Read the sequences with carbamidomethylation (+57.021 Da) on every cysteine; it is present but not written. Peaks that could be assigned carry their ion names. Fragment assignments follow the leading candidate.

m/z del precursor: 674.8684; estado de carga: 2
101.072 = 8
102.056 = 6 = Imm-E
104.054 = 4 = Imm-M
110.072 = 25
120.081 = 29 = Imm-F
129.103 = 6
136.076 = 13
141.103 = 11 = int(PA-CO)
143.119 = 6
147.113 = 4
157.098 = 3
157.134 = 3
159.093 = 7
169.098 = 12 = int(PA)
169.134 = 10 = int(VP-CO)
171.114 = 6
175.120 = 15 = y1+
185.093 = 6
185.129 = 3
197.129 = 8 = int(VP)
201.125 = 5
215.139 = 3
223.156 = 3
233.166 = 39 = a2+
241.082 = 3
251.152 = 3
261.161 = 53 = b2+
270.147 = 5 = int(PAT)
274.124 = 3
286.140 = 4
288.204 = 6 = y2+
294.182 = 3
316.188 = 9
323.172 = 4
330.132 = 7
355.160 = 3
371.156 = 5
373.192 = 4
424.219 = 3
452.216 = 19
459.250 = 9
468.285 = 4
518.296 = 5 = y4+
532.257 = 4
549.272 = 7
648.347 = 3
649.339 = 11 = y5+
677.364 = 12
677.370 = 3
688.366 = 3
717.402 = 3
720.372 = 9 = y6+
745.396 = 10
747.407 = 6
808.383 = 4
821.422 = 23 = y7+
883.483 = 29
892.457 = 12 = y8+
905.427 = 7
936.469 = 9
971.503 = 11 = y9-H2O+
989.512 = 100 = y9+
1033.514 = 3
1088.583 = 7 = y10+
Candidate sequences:
* FLVPATAMTELR, 99%
Mods: none
Calculated mass: 1347.7221 Da
Backbone bonds with an ion: 9 of 11
Source protein: Erythronolide synthase, modules 1 and 2 (eryA4, A0ABY3YT70)
Species: Streptomyces rimosus
Order not fixed by the main ion series: F1-L2, T9-E10

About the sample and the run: The sample was sourced from Streptomyces rimosus subsp. rimosus. Glass-bead lysis in ammonium bicarbonate, trifluoroethanol, DTT/iodoacetamide, trypsin digestion, SepPak cleanup; nanoLC C18 67 min gradient on Q Exactive Plus, data-dependent top 10 HCD; MaxQuant label-free quantification. Recorded for this sample: material: cells. For digestion, trypsin was used. The peak lists were processed by MaxQuant, which moves fragments of known charge to their 1+ m/z.